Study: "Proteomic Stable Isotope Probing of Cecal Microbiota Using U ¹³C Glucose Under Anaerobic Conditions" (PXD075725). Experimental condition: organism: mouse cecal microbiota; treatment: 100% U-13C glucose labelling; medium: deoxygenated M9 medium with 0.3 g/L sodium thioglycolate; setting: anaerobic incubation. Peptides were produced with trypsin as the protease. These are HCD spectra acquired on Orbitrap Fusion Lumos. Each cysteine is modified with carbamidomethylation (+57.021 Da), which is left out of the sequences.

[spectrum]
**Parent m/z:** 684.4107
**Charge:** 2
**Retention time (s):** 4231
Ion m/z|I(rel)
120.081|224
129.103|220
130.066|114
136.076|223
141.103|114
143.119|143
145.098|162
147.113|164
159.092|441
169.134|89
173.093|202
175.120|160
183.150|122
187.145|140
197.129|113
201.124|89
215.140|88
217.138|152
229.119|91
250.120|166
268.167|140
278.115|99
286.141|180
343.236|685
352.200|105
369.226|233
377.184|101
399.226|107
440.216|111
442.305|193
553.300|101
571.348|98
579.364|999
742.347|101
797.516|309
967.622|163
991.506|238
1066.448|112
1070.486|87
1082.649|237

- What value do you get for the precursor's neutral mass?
  1366.807 Da, calculated as (m/z − 1.00728) × 2.

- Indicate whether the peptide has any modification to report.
  No, none.

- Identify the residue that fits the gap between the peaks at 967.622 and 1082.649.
  The observed gap, 115.027, agrees with the residue mass of aspartate (D), 115.027.

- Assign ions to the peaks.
  147.113 (y1 +K), 343.236 (y3 +PV), 442.305 (y4 +V), 571.348 (y5 +E), 797.516 (y7 +IL), 967.622 (y9 +GL), 1082.649 (y10 +D), 173.093 (b2 +AT), 129.103 (y1-18), 268.167 (b3-18), 440.216 (b5-18), 553.300 (b6-18), 145.098 (a2), 286.141 (internal-IDG), 399.226 (internal-IDGL)

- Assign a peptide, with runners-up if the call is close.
  ATIDGLILEVPVK
Confidence: 0.99
Competing matches: none in contention

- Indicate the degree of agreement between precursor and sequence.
  Calc. m/z 684.4109, error -0.2 ppm.

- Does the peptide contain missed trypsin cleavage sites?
  It has none.

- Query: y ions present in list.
  y1, y3, y4, y5, y7, y9 and y10.

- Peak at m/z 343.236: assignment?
  The ion at m/z 343.236 is y3, corresponding to the last 3 residues (PVK), charge 1+.